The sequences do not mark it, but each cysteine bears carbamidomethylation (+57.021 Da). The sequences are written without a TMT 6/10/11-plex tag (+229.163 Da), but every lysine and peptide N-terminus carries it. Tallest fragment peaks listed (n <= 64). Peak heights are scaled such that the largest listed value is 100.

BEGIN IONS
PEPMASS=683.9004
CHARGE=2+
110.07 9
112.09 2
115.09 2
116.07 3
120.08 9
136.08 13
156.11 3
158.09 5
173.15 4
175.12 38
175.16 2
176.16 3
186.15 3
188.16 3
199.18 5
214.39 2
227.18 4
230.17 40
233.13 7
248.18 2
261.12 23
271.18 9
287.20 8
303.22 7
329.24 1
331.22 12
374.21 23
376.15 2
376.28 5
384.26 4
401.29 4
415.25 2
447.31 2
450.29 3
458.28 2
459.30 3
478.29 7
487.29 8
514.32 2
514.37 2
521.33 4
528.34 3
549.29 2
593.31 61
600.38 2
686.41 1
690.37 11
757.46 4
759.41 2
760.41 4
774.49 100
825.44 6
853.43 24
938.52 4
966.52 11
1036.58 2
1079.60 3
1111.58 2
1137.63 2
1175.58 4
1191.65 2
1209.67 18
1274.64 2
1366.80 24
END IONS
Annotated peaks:
| m/z | ion |
|---|---|
| 112.09 | imm R-NH3 |
| 120.08 | imm F |
| 136.08 | imm Y |
| 158.09 | y1-NH3 |
| 175.12 | y1 |
| 199.18 | int. II-CO |
| 227.18 | int. II |
| 230.17 | tag ion |
| 233.13 | int. PY-CO |
| 261.12 | int. PY |
| 271.18 | y2-NH3 |
| 303.22 | a1 |
| 331.22 | b1 |
| 374.21 | int. PYI |
| 376.15 | int. DPY |
| 384.26 | y3-NH3 |
| 401.29 | y3 |
| 450.29 | a2 |
| 478.29 | b2 |
| 487.29 | int. PYII |
| 514.37 | y4 |
| 593.31 | b3 |
| 600.38 | int. PYIII |
| 690.37 | b4 |
| 757.46 | y6-NH3 |
| 774.49 | y6 |
| 825.44 | a5 |
| 853.43 | b5 |
| 938.52 | a6 |
| 966.52 | b6 |
| 1036.58 | y8 |
| 1079.60 | b7 |
| 1366.80 | prec |
Ranked matches: {"TFDPYIIIR": "very high"}
PTMs: only the fixed ones | Precursor mass error: +0.2 ppm | Bond coverage: 8 of 8 | Source protein: KRR1 small subunit processome component homolog (KRR1, Q13601) | Protein positions: 107-115 | Taxon: Homo sapiens | Stretches of unproven order: none

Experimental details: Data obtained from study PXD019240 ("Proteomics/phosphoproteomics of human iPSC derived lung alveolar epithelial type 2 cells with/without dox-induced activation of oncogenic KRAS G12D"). The biological source of the sample is Homo sapiens. Sample details: strain: iPSC line with NKX2-1 GFP and SFTPC tdTomato reporters; material: iPSC-derived alveolar epithelial type 2 cells; genotype: doxycycline-inducible KRAS G12D in AAVS1; extract: whole proteome; tmt mix: doxycycline vs vehicle. Enzymatic digestion was performed using trypsin. Mass spectrometer: Q Exactive HF-X. The peak lists were processed by MaxQuant, which moves fragments of known charge to their 1+ m/z.